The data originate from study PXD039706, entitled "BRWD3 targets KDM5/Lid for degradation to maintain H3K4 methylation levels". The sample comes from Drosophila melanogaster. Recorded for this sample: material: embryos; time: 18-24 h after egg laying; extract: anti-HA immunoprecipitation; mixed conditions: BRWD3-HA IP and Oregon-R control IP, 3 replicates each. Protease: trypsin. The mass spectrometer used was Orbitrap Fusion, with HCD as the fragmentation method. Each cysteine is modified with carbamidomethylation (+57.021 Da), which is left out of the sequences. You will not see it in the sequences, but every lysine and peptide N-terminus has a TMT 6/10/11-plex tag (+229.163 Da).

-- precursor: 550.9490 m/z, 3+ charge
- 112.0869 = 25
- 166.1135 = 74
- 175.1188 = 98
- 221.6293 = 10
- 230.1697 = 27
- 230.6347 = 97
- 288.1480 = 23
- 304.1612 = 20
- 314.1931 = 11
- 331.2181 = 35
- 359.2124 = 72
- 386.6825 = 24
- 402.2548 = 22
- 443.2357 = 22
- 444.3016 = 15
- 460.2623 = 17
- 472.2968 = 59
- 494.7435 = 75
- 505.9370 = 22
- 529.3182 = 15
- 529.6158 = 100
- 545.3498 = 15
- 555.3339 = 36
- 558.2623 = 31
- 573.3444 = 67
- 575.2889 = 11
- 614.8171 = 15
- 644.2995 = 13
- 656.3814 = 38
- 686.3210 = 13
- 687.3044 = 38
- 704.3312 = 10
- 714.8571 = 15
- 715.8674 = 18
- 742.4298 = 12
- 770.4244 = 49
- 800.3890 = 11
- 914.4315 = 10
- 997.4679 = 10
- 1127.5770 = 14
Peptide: ELTM(+15.99)NIEDERR (near certain, 99%)
Calculated monoisotopic mass: 1649.8246 Da | Precursor error: +0.4 ppm | Intensity explained: 80% | Backbone bonds with an ion: 8 of 10 | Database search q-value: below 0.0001 | Neutral mass: 1649.825 Da | Residues the ladder does not order: M4-I6
Peak identities:
mz,ion
175.1188,y1
331.2181,y2
166.1135,y2^2
460.2623,y3
230.6347,y3^2
575.2889,y4
288.1480,y4^2
704.3312,y5
359.2124,b1
472.2968,b2
573.3444,b3
314.1931,y2-NH3
443.2357,y3-NH3
221.6293,y3-H2O^2
558.2623,y4-NH3
686.3210,y5-H2O
687.3044,y5-NH3
800.3890,y6-NH3
914.4315,y7-NH3
555.3339,b3-H2O
656.3814,b4-CH4SO
770.4244,b5-CH4SO
1127.5770,b8-CH4SO
444.3016,a2
545.3498,a3
529.6158,prec-CH4SO^3
112.0869,imm(R-NH3)
230.1697,intact tag